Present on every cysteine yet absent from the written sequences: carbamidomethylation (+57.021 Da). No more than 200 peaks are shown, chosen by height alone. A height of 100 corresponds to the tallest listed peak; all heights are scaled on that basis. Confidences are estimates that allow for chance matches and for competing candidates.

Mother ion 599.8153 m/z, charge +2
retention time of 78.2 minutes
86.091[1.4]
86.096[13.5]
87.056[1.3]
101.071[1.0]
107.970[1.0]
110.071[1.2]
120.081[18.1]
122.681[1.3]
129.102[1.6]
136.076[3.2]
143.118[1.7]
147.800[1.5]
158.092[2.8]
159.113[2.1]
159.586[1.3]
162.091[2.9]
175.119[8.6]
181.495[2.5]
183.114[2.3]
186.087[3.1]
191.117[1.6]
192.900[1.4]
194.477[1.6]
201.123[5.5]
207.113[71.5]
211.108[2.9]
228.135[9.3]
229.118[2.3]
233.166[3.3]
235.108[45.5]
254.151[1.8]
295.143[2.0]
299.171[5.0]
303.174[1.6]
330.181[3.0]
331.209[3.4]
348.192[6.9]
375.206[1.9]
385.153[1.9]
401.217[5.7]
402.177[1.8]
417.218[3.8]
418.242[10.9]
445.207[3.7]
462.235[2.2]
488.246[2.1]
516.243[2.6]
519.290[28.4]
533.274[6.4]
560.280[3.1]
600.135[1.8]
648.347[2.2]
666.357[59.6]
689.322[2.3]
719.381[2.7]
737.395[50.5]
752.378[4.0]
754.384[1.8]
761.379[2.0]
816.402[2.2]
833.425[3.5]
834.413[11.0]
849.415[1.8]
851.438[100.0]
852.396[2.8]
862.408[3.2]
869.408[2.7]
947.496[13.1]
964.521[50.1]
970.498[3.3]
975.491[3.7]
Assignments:
- 86.096: immonium L/I
- 87.056: immonium N
- 120.081: immonium F
- 158.092: y1-NH3
- 175.119: y1
- 186.087: NA internal
- 207.113: a2
- 228.135: LN internal
- 235.108: b2
- 299.171: LNA internal
- 330.181: b3-H2O
- 331.209: y3
- 348.192: b3
- 401.217: y4-NH3
- 417.218: y8-H2O 2+
- 418.242: y4
- 445.207: b4-NH3
- 462.235: b4
- 516.243: b5-NH3
- 519.290: y5
- 533.274: b5
- 648.347: y6-H2O
- 666.357: y6
- 719.381: y7-H2O
- 737.395: y7
- 833.425: y8-H2O
- 834.413: y8-NH3
- 851.438: y8
- 947.496: y9-NH3
- 964.521: y9
Best match: SFLNAFTSGVR
Chance of being right: 0.99
Alternatives: n/a
Formula: C54H83N15O16 | From protein: Peptidase, M28 family protein (TGME49_225850, S8F0T7) | Species: Toxoplasma gondii | Residues the ladder does not order: S1-F2, G9-V10

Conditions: Sample: Toxoplasma gondii ME49. Sample conditions: strain: ME49; extract: in-gel tryptic digest. enzyme=trypsin. Spectra were acquired on Orbitrap Eclipse.